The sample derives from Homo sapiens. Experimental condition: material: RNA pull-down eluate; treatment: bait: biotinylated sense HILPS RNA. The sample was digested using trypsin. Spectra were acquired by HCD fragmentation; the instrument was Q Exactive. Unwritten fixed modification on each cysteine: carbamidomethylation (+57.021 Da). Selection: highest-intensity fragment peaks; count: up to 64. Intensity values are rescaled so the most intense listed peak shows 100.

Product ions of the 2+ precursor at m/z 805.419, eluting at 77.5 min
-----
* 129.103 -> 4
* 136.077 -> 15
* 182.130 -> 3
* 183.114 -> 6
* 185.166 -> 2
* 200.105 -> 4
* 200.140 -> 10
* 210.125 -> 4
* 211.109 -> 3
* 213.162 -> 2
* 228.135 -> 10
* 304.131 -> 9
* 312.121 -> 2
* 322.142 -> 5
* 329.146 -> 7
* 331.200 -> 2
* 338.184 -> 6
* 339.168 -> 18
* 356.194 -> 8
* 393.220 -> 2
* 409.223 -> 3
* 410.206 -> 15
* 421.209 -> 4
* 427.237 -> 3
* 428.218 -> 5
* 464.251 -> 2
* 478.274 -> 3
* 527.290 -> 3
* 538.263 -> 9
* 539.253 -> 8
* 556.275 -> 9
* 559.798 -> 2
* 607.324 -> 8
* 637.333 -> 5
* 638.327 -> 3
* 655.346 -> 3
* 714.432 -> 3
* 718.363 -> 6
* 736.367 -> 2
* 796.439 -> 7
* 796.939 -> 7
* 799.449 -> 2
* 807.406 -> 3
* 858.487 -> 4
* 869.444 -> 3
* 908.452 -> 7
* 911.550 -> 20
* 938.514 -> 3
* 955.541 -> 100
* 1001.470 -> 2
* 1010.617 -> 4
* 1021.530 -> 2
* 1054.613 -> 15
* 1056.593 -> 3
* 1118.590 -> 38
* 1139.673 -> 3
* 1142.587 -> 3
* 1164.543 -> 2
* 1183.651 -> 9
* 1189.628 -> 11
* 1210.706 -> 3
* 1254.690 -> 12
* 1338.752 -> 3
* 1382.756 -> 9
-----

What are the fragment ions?
- y2 +YR, 338.184
- y5 +PAT, 607.324
- y6 +Q[Deamidated], 736.367
- y7 +A, 807.406
- y8 +T, 908.452
- y9 +L, 1021.530
- y10 +P, 1118.590
- y10 2+, 559.798
- y11 +A, 1189.628
- b3 +ASY, 322.142
- b4 +V, 421.209
- b3-H2O, 304.131
- immonium Y, 136.077

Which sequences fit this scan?
#1 ASYVAPLTAQ[Deamidated]PATYR 99%

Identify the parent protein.
RNA-binding protein 14 (RBM14, Q96PK6), residues 224 to 238.

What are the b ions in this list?
b3 and b4.